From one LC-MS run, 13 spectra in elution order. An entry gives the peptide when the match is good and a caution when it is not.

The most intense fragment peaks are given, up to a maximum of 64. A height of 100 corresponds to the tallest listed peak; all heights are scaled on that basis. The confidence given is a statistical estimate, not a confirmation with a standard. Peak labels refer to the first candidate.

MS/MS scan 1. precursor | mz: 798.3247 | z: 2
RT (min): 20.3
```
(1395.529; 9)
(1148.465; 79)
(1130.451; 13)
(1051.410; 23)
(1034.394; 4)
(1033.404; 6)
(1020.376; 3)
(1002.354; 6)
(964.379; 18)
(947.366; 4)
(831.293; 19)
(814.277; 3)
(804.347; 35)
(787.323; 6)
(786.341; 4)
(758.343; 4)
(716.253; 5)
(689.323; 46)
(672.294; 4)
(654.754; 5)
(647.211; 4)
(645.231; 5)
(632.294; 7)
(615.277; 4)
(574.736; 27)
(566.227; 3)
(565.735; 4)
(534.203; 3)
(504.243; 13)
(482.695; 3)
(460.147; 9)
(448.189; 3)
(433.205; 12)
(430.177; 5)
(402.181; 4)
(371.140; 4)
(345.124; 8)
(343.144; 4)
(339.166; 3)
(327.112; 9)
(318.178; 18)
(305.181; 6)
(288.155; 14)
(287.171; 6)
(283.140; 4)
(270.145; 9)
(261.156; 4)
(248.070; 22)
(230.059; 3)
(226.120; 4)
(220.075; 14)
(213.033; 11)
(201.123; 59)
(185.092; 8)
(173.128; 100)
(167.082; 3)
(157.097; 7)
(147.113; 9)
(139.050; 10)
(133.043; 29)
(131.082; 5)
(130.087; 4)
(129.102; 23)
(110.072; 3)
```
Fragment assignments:
a(2) 173.13
y(11) 1148.47
b(2) 201.12
y(7) 689.32
y(8) 804.35
immonium C(cam) 133.04
y(11)++ 574.74
y(1)-H2O 129.10
y(10) 1051.41
internal-SC[Carbamidomethyl] 248.07
y(3) 318.18
y(9) 964.38
internal-SC[Carbamidomethyl]-CO 220.08
b(3) 288.16
y(11)-H2O 1130.45
y(5) 504.24
y(4) 433.21
y(13) 1395.53
internal-SC[Carbamidomethyl]P-H2O 327.11
y(1) 147.11
b(3)-H2O 270.15
internal-PSC[Carbamidomethyl]N[Deamidated] 460.15
internal-SC[Carbamidomethyl]P 345.12
internal-PS 185.09
internal-PS-CO 157.10
y(8)-NH3 787.32
y(10)-H2O 1033.40
y(12)++ 654.75
internal-PSC[Carbamidomethyl]N[Deamidated]GQ 645.23
b(4)-H2O 430.18
y(1)-NH3 130.09
y(6)-NH3 615.28
y(10)-NH3 1034.39
y(8)-H2O 786.34
y(7)-NH3 672.29
y(2) 261.16
y(11)-H2O++ 565.74
y(11)-NH3++ 566.23
internal-PS-H2O 167.08
internal-SC[Carbamidomethyl]-H2O 230.06
b(4) 448.19
y(9)++ 482.70
Assignment: SISC[Carbamidomethyl]PSC[Carbamidomethyl]N[Deamidated]GQADGNK - confident
PTMs: carbamidomethylation on C4, carbamidomethylation on C7 and deamidation on N8
Backbone bonds with an ion: 12 of 14

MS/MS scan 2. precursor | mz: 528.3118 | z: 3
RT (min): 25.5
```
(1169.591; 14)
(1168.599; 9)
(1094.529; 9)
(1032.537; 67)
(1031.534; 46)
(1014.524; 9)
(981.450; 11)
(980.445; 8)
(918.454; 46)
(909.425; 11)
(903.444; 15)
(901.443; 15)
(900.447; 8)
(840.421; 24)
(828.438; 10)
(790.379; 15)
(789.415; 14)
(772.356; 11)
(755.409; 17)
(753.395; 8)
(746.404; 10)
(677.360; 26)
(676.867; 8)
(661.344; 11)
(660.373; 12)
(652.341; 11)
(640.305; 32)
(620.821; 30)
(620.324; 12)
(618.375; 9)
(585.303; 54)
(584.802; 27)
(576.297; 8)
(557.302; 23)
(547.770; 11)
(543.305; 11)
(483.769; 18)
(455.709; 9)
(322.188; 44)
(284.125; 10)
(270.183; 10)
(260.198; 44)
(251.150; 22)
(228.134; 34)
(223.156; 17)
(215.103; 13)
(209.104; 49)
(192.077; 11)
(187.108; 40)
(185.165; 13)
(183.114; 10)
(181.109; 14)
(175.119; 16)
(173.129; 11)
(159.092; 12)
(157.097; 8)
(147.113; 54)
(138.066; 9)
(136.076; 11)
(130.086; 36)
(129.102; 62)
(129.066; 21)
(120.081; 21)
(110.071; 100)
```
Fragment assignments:
immonium H 110.07
y(1)-H2O 129.10
y(1) 147.11
y(2) 260.20
y(1)-NH3 130.09
b(11)++ 557.30
immonium F 120.08
b(10)++ 483.77
b(6) 618.38
Assignment: PVRPPAPGHGFPLIK - leaning

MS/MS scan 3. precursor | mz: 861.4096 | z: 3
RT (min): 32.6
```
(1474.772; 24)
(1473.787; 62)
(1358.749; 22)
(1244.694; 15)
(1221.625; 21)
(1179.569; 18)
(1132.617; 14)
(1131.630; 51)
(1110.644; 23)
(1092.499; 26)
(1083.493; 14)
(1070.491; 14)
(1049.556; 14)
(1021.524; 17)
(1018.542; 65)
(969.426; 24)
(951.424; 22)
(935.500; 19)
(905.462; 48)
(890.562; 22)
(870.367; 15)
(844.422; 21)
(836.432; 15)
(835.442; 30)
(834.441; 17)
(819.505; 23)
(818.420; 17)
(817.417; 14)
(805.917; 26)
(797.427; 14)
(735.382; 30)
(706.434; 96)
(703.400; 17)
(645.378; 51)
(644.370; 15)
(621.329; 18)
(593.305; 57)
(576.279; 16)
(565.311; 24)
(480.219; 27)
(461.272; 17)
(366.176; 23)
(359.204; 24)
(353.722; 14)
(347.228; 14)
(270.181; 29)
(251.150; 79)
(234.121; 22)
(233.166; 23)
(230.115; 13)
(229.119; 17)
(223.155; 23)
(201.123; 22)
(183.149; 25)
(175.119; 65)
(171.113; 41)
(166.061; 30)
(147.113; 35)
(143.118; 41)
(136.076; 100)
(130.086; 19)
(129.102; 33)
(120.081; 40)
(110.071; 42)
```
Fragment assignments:
immonium Y 136.08
y(1) 175.12
a(2) 143.12
b(2) 171.11
y(6) 735.38
b(3) 270.18
y(20)++ 1092.50
y(3) 359.20
y(11) 1221.63
y(8) 935.50
y(5) 621.33
y(7) 834.44
y(20)-H2O++ 1083.49
y(7)-NH3 817.42
Assignment: GLVEPVDVVDNADGTQTVNYVPSR with a potassium ion in place of a proton (+37.956 Da) (unlocalised) - tentative

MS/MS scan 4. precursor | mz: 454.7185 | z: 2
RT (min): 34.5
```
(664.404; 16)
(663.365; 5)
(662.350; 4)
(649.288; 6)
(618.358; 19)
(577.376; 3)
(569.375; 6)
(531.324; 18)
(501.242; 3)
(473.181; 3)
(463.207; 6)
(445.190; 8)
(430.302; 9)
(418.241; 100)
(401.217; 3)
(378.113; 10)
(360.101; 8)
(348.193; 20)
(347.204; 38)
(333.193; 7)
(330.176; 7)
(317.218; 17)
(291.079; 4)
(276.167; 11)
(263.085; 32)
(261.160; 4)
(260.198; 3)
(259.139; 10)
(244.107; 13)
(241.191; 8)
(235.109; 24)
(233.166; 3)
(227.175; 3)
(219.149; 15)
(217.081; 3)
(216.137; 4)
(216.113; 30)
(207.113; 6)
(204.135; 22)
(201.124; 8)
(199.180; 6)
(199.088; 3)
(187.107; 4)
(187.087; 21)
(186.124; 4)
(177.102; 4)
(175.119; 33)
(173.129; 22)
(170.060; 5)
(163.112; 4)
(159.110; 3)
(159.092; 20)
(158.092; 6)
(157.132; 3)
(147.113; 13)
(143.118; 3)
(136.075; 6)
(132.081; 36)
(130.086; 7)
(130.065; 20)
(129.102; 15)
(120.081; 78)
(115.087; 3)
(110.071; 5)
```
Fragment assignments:
y(4) 418.24
immonium F 120.08
y(3) 347.20
y(1) 175.12
a(2) 263.09
internal-FS 235.11
internal-SL-CO 173.13
internal-FSL 348.19
y(6) 618.36
y(5) 531.32
y(2) 276.17
y(2)-NH3 259.14
b(3) 378.11
internal-SL 201.12
b(3)-H2O 360.10
y(3)-NH3 330.18
internal-FS-CO 207.11
y(1)-NH3 158.09
b(2) 291.08
b(4)-H2O 473.18
y(4)-NH3 401.22
Assignment: C[Pyro-carbamidomethyl]FSLAATR - leaning

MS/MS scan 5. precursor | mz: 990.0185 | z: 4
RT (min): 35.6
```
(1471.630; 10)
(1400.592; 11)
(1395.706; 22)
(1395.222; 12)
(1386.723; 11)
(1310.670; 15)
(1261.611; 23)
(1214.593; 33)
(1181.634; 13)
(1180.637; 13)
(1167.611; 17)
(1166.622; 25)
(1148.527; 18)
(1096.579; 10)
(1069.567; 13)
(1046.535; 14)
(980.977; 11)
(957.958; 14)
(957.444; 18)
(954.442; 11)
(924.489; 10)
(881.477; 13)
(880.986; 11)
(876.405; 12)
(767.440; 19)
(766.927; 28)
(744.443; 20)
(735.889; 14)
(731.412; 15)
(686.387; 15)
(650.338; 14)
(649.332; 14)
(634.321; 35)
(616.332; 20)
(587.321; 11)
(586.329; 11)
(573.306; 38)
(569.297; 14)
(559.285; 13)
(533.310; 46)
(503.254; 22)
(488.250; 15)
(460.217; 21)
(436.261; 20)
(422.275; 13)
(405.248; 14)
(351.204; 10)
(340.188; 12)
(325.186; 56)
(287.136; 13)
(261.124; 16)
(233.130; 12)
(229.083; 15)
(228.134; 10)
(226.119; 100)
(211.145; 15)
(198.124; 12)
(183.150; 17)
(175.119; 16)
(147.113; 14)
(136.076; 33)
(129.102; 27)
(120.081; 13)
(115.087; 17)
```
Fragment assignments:
internal-PQV 325.19
internal-PPPLQ 533.31
y(6) 634.32
immonium Y 136.08
b(14)++ 766.93
y(11) 1166.62
b(4) 503.25
b(5) 616.33
b(2) 261.12
internal-PQVY 488.25
b(13)++ 731.41
internal-LPPP 405.25
b(10) M+1 1181.63
y(10) 1069.57
b(10) 1180.64
internal-PQVYA 559.29
b(25)++ 1395.22
internal-PLE 340.19
a(2) 233.13
b(16)++ 880.99
b(25)-NH3++ 1386.72
b(17)++ 924.49
Assignment: YPLEIKPPNQPLAAIDSENVENDKLPPPLQPQVYAG with an M+2 precursor - fairly confident
PTMs: none
Backbone bonds with an ion: 11 of 35

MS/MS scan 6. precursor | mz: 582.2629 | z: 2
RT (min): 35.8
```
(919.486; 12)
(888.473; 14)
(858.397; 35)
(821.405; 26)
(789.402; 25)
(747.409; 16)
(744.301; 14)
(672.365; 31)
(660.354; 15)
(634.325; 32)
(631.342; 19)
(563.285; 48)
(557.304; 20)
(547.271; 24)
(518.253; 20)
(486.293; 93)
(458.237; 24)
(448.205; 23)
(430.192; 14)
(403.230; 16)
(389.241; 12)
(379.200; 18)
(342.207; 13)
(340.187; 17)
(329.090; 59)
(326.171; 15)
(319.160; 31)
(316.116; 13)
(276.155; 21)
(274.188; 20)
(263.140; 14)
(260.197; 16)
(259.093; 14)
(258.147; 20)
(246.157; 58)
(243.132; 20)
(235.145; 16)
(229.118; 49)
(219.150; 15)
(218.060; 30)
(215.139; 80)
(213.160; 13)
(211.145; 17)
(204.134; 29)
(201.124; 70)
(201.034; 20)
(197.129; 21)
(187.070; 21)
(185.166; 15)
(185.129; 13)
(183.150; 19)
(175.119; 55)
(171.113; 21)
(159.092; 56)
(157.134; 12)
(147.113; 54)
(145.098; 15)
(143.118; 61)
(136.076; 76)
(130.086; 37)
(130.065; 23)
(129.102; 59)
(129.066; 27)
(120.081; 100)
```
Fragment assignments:
y(4) 486.29
immonium Y 136.08
y(1)-H2O 129.10
b(3) 329.09
immonium W 159.09
y(1) 147.11
y(1)-NH3 130.09
y(5) 672.37
y(2) 276.16
y(2)-H2O 258.15
b(2) 201.03
internal-PLE 340.19
y(3) 389.24
Assignment: C[Pyro-carbamidomethyl]GQYWPLEK - leaning

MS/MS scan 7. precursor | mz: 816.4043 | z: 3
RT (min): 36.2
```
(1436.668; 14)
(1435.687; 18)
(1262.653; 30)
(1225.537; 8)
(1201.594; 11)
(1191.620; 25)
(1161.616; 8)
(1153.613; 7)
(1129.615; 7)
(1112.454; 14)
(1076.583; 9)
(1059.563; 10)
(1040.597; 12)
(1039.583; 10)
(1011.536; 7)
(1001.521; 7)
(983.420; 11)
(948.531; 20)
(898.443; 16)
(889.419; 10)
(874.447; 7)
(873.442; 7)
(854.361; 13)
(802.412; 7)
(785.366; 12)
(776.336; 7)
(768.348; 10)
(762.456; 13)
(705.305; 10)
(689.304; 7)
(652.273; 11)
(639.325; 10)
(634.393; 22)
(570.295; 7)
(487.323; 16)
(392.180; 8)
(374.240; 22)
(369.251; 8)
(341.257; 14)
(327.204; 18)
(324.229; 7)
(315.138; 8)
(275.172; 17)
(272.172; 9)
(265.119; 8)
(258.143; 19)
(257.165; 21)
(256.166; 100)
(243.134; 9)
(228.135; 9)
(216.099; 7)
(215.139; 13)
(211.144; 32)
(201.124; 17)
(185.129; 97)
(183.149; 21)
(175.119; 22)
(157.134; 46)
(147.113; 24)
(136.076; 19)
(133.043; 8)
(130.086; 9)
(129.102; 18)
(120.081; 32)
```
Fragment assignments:
y(1) 175.12
y(12) 1435.69
b(9) 898.44
y(9) 1112.45
y(7) 854.36
b(8) 785.37
y(5) 652.27
y(8) 983.42
b(8)-NH3 768.35
immonium C(cam) 133.04
y(10) 1225.54
b(10) 1011.54
Assignment: LGM[Oxidation]QGPGQLIPLIEETTSTEC[Carbamidomethyl]R with an M+1 precursor - fairly confident
PTMs: oxidation on M3 and carbamidomethylation on C21
Backbone bonds with an ion: 9 of 21

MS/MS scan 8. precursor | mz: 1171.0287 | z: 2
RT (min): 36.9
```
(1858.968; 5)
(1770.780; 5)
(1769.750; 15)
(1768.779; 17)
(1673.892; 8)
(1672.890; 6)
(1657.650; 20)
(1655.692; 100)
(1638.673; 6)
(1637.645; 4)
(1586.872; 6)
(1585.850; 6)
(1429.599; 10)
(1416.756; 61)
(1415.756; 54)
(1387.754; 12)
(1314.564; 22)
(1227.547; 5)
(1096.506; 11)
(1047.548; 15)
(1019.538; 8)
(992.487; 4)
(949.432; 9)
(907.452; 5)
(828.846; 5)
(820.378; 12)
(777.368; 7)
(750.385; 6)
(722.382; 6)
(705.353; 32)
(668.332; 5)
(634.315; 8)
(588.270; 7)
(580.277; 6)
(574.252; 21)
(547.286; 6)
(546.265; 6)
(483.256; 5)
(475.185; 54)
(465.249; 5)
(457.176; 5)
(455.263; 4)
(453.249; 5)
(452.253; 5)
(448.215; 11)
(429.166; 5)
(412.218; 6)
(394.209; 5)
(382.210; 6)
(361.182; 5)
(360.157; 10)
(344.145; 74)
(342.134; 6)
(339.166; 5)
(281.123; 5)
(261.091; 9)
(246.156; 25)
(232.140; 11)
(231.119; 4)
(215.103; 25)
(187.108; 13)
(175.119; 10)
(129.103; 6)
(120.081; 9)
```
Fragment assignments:
b(3) 344.15
y(7) 705.35
b(2) 215.10
a(2) 187.11
y(8) 820.38
y(2) 232.14
y(4) 448.22
y(1) 175.12
immonium F 120.08
y(6) 634.32
y(5) 547.29
y(3) 361.18
b(9)-H2O 992.49
Assignment: DVELVLPEDSM[Oxidation]FEDASVSEGR with an M+1 precursor - leaning or DVELVLP[Oxidation]EDSMFEDASVSEGR with an M+1 precursor - doubtful

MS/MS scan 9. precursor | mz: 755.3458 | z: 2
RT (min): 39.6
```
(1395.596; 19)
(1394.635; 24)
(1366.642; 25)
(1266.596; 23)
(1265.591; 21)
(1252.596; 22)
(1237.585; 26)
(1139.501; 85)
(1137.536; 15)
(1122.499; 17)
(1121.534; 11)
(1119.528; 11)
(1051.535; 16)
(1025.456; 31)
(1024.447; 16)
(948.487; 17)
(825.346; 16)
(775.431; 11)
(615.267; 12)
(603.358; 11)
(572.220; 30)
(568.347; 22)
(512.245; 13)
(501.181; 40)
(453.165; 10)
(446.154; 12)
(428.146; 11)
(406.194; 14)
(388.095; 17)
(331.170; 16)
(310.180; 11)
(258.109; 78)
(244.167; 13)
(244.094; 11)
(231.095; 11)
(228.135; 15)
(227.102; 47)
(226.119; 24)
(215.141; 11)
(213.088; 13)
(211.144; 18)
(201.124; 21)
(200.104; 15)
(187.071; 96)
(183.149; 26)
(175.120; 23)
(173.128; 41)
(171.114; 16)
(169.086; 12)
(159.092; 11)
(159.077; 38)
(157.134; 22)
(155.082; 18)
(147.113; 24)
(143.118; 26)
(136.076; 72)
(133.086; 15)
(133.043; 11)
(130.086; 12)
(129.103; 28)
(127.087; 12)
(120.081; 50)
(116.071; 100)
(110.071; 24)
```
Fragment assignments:
y(1) 116.07
b(2) 187.07
y(10) 1139.50
b(3) 258.11
y(2)-H2O 227.10
a(2) 159.08
y(9) 1025.46
a(12) 1237.59
b(13) 1394.64
b(12) M+1 1266.60
y(11) 1252.60
b(12) 1265.59
y(7) 825.35
y(4) 453.17
Assignment: DAAINSLLQMGEEP, carrying a sodium ion in place of a proton (+21.982 Da) at an undetermined site - fairly confident

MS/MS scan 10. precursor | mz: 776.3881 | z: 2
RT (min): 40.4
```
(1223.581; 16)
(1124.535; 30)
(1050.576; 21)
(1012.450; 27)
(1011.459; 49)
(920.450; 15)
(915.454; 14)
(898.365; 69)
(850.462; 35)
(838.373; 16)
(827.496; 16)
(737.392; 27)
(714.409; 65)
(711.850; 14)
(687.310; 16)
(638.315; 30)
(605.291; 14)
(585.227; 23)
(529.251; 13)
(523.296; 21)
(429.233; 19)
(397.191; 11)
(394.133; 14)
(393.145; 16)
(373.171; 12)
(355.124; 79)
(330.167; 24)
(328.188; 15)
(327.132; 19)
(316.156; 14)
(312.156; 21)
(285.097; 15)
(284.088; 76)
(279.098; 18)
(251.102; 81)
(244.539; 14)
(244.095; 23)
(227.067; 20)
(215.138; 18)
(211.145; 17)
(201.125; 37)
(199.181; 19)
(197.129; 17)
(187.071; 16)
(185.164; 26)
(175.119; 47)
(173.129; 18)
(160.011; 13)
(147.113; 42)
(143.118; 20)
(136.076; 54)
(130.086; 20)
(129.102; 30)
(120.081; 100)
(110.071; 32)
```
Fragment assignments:
immonium F 120.08
b(4) 355.12
b(3) 284.09
immonium Y 136.08
b(10)-H2O 1011.46
y(1) 147.11
internal-TV 201.13
y(7) 850.46
y(5) 638.32
y(1)-H2O 129.10
y(6) 737.39
b(10)-NH3 1012.45
b(6)-H2O 585.23
y(4) 523.30
y(9) 1050.58
y(1)-NH3 130.09
b(2) 227.07
a(4) 327.13
internal-TV-CO 173.13
internal-LVD 328.19
Assignment: EN[Ammonia-loss]GAFTVLVDNYVK - leaning

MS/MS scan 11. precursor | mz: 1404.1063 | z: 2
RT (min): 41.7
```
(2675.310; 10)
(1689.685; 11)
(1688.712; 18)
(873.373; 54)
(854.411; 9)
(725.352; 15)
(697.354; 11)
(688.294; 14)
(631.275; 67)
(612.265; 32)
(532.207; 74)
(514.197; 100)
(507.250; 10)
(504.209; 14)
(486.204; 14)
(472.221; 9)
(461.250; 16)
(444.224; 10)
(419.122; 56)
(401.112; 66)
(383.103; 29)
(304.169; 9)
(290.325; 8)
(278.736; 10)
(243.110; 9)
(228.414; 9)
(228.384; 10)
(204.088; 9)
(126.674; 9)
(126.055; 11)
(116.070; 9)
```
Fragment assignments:
b(5)-H2O 514.20
b(5) 532.21
b(6) 631.28
b(4)-H2O 401.11
b(4) 419.12
b(9) 873.37
internal-PDGDQV 612.27
y(16) 1688.71
b(7) 688.29
a(5) 504.21
y(1) 116.07
internal-GQG 243.11
Assignment: C[Pyro-carbamidomethyl]STSLVGQGFVPDGDQVLC[Carbamidomethyl]QGC[Carbamidomethyl]SQAGP - doubtful

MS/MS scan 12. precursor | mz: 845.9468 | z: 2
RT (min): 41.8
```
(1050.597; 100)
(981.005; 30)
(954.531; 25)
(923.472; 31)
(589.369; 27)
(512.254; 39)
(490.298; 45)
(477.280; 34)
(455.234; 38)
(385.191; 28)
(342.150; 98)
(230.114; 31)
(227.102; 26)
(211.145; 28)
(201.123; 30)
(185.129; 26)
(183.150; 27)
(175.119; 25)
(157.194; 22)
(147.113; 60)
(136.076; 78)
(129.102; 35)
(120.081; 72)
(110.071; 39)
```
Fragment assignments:
y(9) 1050.60
b(3) 342.15
y(1) 147.11
b(5) 512.25
b(4) 455.23
y(1)-H2O 129.10
y(8)++ 477.28
internal-PPPVVV 589.37
Assignment: C[Pyro-carbamidomethyl]VVLGEPPPVVVWEK - tentative

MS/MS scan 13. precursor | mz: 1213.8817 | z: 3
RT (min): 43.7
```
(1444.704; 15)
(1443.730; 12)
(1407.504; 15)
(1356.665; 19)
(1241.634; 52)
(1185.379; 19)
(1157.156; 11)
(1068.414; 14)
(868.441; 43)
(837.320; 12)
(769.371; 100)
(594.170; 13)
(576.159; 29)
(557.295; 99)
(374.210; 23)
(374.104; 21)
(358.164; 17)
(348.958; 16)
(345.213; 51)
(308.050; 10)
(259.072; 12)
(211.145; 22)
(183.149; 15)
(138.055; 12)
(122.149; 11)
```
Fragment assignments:
y(7) 769.37
y(5) 557.30
y(11) 1241.63
y(3) 345.21
y(8) 868.44
b(5)-H2O 576.16
internal-PL 211.15
b(3)-H2O 374.10
y(12) 1356.67
internal-PL-CO 183.15
b(5) 594.17
b(2)-H2O 259.07
Assignment: EM[Oxidation]DSDIETMQQTIEDLEVASDPLYVPDPDPTK with an M+2 precursor - tentative

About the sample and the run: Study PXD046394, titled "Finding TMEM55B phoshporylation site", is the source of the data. The sample comes from Homo sapiens. Enzyme: trypsin. Data were collected with HCD fragmentation on Orbitrap Fusion Lumos.